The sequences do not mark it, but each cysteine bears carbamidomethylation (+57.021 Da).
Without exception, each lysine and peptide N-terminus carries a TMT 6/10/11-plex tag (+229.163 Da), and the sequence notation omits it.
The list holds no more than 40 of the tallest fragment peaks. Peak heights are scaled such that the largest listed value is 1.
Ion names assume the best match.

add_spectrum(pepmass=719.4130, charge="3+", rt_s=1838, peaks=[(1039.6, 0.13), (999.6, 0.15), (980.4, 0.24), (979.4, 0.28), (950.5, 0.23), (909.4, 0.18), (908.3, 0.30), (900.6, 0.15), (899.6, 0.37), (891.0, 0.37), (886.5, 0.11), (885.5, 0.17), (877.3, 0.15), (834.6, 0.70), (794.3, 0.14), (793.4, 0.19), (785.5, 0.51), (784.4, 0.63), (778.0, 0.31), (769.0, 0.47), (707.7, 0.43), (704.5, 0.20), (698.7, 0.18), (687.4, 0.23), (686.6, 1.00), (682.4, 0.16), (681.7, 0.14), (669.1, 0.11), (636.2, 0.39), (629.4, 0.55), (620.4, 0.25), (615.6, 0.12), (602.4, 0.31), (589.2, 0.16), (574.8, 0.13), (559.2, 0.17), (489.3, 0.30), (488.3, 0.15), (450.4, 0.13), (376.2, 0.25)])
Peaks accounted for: 376.2: y1+ +K, 489.3: y2+ +L, 602.4: y3+ +L, 899.6: y6+ +PSL, 450.4: y6++, 629.4: b9++, 778.0: b12++ +PSL, 834.6: b13++ +L, 891.0: b14++ +L, 620.4: b9-H2O++, 769.0: b12-H2O++, 900.6: y6+ iso1
Putative peptide: YHPQDATTNPSLLLK (likely, 70%)
Neutral mass: 2155.217 Da

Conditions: The sample was taken from Escherichia coli. Sample details: strain: DH5-alpha; material: cell lysate digest; medium: LB broth. Protein cleavage by trypsin. Acquisition details: instrument Orbitrap Fusion, fragmentation CID. Low-resolution MS/MS; allow 0.5 m/z on fragment masses.